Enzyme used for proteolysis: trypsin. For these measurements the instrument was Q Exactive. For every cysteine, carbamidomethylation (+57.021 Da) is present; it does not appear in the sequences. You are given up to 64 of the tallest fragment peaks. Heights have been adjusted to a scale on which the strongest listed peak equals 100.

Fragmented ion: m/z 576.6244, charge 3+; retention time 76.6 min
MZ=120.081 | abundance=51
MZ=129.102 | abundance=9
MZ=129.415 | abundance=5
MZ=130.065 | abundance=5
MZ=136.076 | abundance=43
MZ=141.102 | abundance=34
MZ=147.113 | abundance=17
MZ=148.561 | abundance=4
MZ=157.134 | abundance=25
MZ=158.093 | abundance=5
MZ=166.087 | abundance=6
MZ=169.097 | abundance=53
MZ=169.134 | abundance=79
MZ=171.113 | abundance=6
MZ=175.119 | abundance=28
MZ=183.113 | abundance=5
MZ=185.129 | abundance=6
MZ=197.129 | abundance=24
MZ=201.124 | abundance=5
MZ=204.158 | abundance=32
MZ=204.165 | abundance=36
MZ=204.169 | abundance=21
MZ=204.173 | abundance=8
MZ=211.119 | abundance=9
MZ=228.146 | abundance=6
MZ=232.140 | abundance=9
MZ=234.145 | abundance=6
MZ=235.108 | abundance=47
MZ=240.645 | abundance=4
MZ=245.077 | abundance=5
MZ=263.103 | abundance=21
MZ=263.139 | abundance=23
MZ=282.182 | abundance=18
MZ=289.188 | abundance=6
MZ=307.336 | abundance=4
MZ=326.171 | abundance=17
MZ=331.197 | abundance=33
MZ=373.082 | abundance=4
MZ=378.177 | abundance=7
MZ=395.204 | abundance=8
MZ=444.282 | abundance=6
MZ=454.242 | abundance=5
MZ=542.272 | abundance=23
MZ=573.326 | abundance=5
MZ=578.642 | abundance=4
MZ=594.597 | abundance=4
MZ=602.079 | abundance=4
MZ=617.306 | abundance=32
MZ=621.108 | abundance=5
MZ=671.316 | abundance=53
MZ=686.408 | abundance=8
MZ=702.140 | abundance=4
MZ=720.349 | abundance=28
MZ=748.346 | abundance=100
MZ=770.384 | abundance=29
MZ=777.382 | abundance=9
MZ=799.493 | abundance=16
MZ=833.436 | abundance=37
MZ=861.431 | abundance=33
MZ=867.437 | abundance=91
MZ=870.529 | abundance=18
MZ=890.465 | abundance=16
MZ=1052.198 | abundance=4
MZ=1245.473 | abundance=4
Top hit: ARPEYMIPVEFYGR
Assignment confidence: confident
Also possible: none found
Modifications: none; Formula: C80H118N20O21S; Backbone bonds with an ion: 11 of 13; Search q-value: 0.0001; Stretches of unproven order: A1-R2, P3-E4
Fragment matches: b6 at 748.346, y7 at 867.437, internal PV-CO at 169.134, y5 at 671.316, imm(F) at 120.081, imm(Y) at 136.076, a7 at 833.436, b7 at 861.431, b5 at 617.306, y6 at 770.384, y1 at 175.119, a6 at 720.349, internal PV at 197.129, y4 at 542.272, internal PVE at 326.171, b2-NH3 at 211.119, y2 at 232.140, b13++ at 777.382, y3 at 395.204, y3-NH3 at 378.177, b2 at 228.146, b4 at 454.242, y1-NH3 at 158.093
Likely also present: AIPAILEIPSK [z=2] - y1 at 147.113, b2 at 185.129, y2 at 234.145, b3 at 282.182, y3 at 331.197, y4 at 444.282, y5 at 573.326, y6 at 686.408, y7 at 799.493, y8 at 870.529